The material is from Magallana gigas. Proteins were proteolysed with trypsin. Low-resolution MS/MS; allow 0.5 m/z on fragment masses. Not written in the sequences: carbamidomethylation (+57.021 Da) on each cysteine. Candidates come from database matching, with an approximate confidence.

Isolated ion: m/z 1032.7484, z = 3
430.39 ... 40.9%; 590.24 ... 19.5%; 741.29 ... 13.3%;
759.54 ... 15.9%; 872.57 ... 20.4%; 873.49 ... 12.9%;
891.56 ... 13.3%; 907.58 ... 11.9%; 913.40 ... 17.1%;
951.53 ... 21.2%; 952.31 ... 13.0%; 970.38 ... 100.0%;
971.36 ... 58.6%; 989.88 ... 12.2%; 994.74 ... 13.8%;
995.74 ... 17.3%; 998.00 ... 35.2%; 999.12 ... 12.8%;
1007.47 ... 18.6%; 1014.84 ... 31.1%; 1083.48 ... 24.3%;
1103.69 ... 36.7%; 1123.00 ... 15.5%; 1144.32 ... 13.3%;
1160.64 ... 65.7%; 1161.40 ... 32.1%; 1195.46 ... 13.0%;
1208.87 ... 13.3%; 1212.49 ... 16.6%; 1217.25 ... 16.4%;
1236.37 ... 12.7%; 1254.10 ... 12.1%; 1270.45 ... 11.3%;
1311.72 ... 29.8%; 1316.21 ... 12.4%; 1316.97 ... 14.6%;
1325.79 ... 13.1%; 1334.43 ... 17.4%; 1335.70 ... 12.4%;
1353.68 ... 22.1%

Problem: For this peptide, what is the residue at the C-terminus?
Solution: The residue is lysine (K).

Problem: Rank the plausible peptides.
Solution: TTLCSTLNCGSSAQCNEEIGCYCPEGK
Certainty: confident

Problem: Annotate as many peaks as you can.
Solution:
y8 970.38
y20++ 1160.64
y8 isotope 971.36
y4 430.39
y19++ 1103.69
y9 1083.48
b13 1353.68
y16++ 951.53
y14++ 872.57
y5 590.24
b18++ 1007.47
b23++ 1334.43
y7 913.40
y10 1212.49
y21++ 1217.25
y17++ 994.74
b14++ 741.29
b8 891.56
b11 or y10-NH3 1195.46
b22++ 1254.10

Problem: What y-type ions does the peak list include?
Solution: y4, y5, y7, y8, y9, y10, y14, y16, y17, y19, y20 and y21.

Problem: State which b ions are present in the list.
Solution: b8, b13, b14, b18, b22 and b23.

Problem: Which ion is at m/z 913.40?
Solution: m/z 913.40 corresponds to y7, i.e. the last 7 residues (CYCPEGK), charge 1+.